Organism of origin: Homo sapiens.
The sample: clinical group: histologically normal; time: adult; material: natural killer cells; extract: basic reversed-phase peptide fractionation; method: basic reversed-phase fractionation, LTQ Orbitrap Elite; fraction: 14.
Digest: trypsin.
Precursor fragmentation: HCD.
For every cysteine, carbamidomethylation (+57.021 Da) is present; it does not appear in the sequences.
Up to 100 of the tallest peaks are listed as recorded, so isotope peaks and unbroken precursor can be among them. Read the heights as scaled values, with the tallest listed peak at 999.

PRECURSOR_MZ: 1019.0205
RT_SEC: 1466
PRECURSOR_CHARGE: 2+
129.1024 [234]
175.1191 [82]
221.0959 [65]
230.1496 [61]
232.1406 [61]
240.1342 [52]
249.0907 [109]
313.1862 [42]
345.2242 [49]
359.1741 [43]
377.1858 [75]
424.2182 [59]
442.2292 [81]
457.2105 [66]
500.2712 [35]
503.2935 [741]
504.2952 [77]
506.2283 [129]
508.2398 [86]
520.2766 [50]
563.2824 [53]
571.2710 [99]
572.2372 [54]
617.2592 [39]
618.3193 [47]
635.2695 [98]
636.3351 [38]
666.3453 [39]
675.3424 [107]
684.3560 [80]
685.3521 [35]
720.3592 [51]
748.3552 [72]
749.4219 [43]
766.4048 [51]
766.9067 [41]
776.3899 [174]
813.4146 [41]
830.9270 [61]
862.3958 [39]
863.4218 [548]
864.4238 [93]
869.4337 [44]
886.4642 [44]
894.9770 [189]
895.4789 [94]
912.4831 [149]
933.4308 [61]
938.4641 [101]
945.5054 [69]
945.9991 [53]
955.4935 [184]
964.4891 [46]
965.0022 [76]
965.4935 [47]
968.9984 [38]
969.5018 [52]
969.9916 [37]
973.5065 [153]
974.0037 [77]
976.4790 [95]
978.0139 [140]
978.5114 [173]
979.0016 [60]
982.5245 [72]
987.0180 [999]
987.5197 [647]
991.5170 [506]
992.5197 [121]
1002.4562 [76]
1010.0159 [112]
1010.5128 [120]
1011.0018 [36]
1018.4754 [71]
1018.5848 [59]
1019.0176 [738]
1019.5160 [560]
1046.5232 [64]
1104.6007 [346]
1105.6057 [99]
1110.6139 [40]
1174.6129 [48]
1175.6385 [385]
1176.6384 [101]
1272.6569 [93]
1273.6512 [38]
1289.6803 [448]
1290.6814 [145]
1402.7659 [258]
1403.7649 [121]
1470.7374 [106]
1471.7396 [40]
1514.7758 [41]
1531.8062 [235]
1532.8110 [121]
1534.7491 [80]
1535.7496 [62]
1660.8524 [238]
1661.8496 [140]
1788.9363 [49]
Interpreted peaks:
p-CH4SO++ 987.0180
y5 503.2935
p++ 1019.0176
p-CH4SO++ 13C 987.5197
p++ 13C 1019.5160
y9 863.4218
y10 991.5170
y13 1289.6803
y12 1175.6385
y11 1104.6007
y14 1402.7659
y16 1660.8524
y15 1531.8062
y17++ 894.9770
y8 776.3899
y10-H2O 973.5065
y13 13C 1290.6814
y16 13C 1661.8496
b4 506.2283
y10 13C 992.5197
y14 13C 1403.7649
y15 13C 1532.8110
p-H2O++ 13C 1010.5128
p-H2O++ 1010.0159
b2 249.0907
y7 675.3424
b14-CH4SO 1470.7374
y12 13C 1176.6384
y11 13C 1105.6057
b5-CH4SO 571.2710
b5 635.2695
y17++ 13C 895.4789
y13-NH3 1272.6569
y9 13C 864.4238
y1 175.1191
b4-CH4SO 442.2292
b14 1534.7491
b6-CH4SO 684.3560
y5 13C 504.2952
b3 377.1858
b6 748.3552
b9-CH4SO 982.5245
y18++ 945.5054
a2 221.0959
b9 1046.5232
b14 13C 1535.7496
y16++ 830.9270
int TK 230.1496
b8 933.4308
y2 232.1406
y18++ 13C 945.9991
y15++ 766.4048
a6 720.3592
y17 1788.9363
y3 345.2242
b10 1174.6129
y6 618.3193
y17-NH3++ 886.4642
b8-CH4SO 869.4337
b3-H2O 359.1741
b3-CH4SO 313.1862
y15-NH3 1514.7758
y15++ 13C 766.9067
b10-CH4SO 1110.6139
b14-CH4SO 13C 1471.7396
b5-H2O 617.2592
b7 862.3958
y13-H2O++ 636.3351
y13-NH3 13C 1273.6512
int KEEL 500.2712
Hits:
* M[Oxidation]TKEELNALKSTGDGTLGR (prob. 99%)
Calculated mass: 2036.0208 Da
Mass error: +2.8 ppm
Intensity explained: 83%
Order not shown by the fragments: G15-T16